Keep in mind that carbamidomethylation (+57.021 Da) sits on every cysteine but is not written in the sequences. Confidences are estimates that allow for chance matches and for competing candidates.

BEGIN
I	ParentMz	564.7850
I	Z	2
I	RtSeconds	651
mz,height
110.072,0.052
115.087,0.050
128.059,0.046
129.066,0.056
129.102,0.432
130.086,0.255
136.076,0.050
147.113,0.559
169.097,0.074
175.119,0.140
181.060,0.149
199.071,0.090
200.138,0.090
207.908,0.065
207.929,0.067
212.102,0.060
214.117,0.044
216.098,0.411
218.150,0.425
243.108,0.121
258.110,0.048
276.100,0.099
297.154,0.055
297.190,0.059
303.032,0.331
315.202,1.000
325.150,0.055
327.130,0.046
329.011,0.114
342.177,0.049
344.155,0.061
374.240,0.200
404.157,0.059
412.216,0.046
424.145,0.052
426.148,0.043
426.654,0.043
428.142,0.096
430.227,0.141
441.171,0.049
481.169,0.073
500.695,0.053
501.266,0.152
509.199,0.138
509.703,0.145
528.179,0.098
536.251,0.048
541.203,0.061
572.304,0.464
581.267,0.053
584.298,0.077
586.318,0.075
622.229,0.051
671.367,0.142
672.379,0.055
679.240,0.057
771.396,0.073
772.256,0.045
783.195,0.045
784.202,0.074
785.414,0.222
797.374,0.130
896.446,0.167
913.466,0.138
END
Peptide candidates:
- SQQNVAADPAK | confident
Modifications: none; Chemical formula: C46H77N15O18; Monoisotopic mass: 1127.5571 Da; Mass error: -1.5 ppm; Order not shown by the fragments: S1-Q2
Fragment assignments: {"y1 +K": 147.113, "y2 +A": 218.150, "y3 +P": 315.202, "y4 +D": 430.227, "y5 +A": 501.266, "y6 +A": 572.304, "y7 +V": 671.367, "y8 +N": 785.414, "y9 +Q": 913.466, "b2 +SQ": 216.098, "b3 +Q": 344.155, "y1-H2O": 129.102, "y1-NH3": 130.086, "y2-H2O": 200.138, "y3-H2O": 297.190, "y4-H2O": 412.216, "y9-NH3": 896.446, "b2-NH3": 199.071, "b3-NH3": 327.130, "b4-NH3": 441.171, "int(PA)": 169.097, "int(NV)": 214.117, "int(QN)": 243.108, "int(AAD)": 258.110, "int(QNV)": 342.177}

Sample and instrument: Cleavage enzyme: trypsin. These are HCD spectra acquired on Q Exactive.